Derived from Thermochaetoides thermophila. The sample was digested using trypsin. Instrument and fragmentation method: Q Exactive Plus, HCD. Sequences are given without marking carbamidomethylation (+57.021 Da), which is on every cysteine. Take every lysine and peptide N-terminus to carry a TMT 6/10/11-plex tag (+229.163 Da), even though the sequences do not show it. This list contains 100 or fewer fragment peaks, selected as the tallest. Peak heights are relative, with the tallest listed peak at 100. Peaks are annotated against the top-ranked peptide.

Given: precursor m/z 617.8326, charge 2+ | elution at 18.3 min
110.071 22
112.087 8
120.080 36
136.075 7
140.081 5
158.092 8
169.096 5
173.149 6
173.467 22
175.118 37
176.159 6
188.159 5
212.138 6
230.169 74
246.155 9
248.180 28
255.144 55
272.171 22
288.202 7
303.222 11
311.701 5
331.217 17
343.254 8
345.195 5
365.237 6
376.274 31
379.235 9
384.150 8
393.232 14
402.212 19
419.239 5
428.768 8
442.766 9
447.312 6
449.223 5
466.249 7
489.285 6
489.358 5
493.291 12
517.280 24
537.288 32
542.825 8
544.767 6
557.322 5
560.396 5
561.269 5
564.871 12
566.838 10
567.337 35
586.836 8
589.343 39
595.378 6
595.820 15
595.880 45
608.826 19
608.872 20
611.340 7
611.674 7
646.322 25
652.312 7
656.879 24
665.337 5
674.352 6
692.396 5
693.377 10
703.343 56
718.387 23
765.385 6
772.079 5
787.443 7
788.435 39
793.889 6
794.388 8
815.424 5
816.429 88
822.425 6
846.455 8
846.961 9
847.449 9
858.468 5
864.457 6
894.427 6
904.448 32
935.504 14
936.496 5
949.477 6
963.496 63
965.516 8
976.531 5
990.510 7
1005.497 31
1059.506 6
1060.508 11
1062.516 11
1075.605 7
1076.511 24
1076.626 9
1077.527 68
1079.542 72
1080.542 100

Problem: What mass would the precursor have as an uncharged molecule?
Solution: Applying (m/z − 1.00728) × 2 yields 1233.651 Da.

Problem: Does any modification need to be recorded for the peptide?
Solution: Nope.

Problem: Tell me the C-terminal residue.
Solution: Residue: arginine (R).

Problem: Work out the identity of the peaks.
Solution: 112.087 immonium R-NH3 | 120.080 immonium F | 158.092 y1-NH3 | 175.118 y1 | 230.169 tag ion | 255.144 y2-NH3 | 272.171 y2 | 303.222 a1 | 331.217 b1 | 402.212 y3-NH3 | 419.239 y3 | 489.285 a3 | 517.280 b3 | 589.343 y5 | 608.826 precursor-H2O++ | 646.322 b4 | 703.343 b5 | 718.387 y6 | 788.435 a6 | 816.429 b6 | 904.448 y8 | 935.504 a7 | 963.496 b7

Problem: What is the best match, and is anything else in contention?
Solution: TGEEGIFPR
ID confidence: 99%

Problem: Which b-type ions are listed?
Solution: b1, b3, b4, b5, b6 and b7.

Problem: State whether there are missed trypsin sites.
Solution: None.

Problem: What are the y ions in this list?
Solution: y1, y2, y3, y5, y6 and y8.